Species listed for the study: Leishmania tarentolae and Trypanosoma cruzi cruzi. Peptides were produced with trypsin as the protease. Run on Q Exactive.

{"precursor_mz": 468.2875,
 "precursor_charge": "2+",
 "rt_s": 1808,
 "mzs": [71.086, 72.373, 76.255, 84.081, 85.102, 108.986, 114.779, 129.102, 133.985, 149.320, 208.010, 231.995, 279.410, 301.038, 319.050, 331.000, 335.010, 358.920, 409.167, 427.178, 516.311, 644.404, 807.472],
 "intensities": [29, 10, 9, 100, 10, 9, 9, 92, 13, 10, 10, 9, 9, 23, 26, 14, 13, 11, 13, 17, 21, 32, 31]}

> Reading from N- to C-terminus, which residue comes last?
R, arginine.

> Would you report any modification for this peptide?
No, there is none to report.

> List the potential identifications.
KYKEVLR
ID confidence: 0.95

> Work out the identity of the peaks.
ion	m/z
K-NH3 immonium	84.081
y5	644.404
y6	807.472
y4	516.311

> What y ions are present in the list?
y4, y5 and y6.

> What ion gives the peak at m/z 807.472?
The ion observed at m/z 807.472 is y6. It represents the last 6 residues (YKEVLR), charge 1+.